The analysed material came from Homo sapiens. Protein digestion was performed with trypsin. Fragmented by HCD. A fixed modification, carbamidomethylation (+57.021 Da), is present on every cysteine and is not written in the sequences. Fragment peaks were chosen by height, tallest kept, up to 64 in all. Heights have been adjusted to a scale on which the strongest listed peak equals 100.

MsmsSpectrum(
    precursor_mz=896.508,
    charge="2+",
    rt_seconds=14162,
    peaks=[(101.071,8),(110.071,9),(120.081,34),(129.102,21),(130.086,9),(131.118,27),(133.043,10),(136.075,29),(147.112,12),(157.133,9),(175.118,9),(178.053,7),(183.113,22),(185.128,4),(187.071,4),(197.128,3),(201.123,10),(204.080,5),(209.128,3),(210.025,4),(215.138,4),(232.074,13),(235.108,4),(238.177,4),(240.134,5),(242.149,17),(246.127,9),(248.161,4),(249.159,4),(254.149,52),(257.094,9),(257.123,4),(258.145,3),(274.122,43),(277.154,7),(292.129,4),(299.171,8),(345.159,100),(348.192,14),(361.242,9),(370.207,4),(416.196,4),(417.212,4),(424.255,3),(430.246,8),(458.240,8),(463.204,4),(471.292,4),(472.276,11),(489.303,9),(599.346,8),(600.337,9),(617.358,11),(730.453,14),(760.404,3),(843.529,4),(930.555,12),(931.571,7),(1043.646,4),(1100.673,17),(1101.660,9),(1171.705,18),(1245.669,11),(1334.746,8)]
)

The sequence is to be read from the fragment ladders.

The precursor ion (m/z 896.508, charge 2+) has a neutral mass of 1791.001 Da.

y series, C-terminal residue first, counted from water plus a proton (19.018):
y1 147.112: +128.094 = K
y2 248.161: +101.049 = T
y3 361.242: +113.081 = L/I
y4 489.303: +128.061 = Q
y5 617.358: +128.055 = Q
y6 730.453: +113.095 = L/I
y7 843.529: +113.076 = L/I
y8 930.555: +87.026 = S
y9 1043.646: +113.091 = L/I
y10 1100.673: +57.027 = G
y11 1171.705: +71.032 = A
From the final y ion to the full peptide (MH+): 620.30 = a gap (residues unknown)

b series, read from the N-terminus, beginning at a proton (1.007):
b2 274.122: +273.115 = a gap that may be C(+57.02) + L/I, or S + W (this step gives no order)
b3 345.159: +71.037 = A
b4 458.240: +113.081 = L/I

Across the two ladders, b 458.240 to the complement of y 1171.705: 163.07 = Y

These steps get as far as [273.115]ALYAGLSLLQQLTK, leaving the gaps open. Each L may be isoleucine.

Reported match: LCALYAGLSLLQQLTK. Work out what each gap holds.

273.115 = LC[Carbamidomethyl] (calculated 273.115)
Peptide mass: 1790.996 Da (calculated).

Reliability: 99%
What each peak is:
- 345.159: b3
- 274.122: b2
- 136.075: Y immonium
- 183.113: int LS-H2O
- 129.102: y1-H2O
- 1171.705: y11
- 242.149: int LQ
- 1100.673: y10
- 348.192: int ALY
- 730.453: y6
- 232.074: int CA
- 147.112: y1
- 930.555: y8
- 472.276: y4-NH3
- 617.358: y5
- 201.123: int LS
- 133.043: C(cam) immonium
- 130.086: y1-NH3
- 600.337: y5-NH3
- 489.303: y4
- 246.127: a2
- 157.133: int AL-CO
- 361.242: y3
- 101.071: Q immonium
- 1334.746: y12
- 458.240: b4
- 599.346: y5-H2O
- 430.246: a4
- 277.154: int LY
- 240.134: int GLS-H2O
- 204.080: int CA-CO
- 257.123: int QQ
- 370.207: int LQQ
- 843.529: y7
- 248.161: y2
- 292.129: int YAG
- 215.138: int LT
- 185.128: int AL
- 249.159: int LY-CO
- 471.292: y4-H2O
- 235.108: int YA
- 1043.646: y9
- 258.145: int GLS
- 197.128: int LT-H2O